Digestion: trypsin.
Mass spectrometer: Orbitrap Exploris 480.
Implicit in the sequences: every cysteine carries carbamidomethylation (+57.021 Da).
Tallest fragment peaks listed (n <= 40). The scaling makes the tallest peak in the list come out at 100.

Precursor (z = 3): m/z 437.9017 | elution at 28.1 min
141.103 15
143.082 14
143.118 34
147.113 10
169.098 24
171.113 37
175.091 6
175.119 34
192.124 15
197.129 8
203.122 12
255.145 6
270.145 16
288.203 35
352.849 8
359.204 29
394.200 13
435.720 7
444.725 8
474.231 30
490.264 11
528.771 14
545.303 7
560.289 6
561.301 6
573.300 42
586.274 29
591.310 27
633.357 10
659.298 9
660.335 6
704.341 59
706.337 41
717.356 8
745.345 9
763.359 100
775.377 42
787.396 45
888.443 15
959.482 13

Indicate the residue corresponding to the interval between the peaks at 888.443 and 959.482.
The interval measures 71.039 and matches alanine (A), residue mass 71.037.

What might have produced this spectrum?
AALPATPEEERK
Confidence: 99%
Other candidates: none

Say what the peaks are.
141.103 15 ?
143.082 14 b2
143.118 34 ?
147.113 10 y1
169.098 24 ?
171.113 37 ?
175.091 6 ?
175.119 34 ?
192.124 15 ?
197.129 8 ?
203.122 12 ?
255.145 6 ?
270.145 16 ?
288.203 35 ?
352.849 8 y9(3+)
359.204 29 ?
394.200 13 y6(2+)
435.720 7 y7-H2O(2+)
444.725 8 y7(2+)
474.231 30 ?
490.264 11 ?
528.771 14 y9(2+)
545.303 7 ?
560.289 6 ?
561.301 6 y4
573.300 42 ?
586.274 29 ?
591.310 27 ?
633.357 10 ?
659.298 9 ?
660.335 6 ?
704.341 59 ?
706.337 41 ?
717.356 8 ?
745.345 9 ?
763.359 100 ?
775.377 42 ?
787.396 45 y6
888.443 15 y7
959.482 13 y8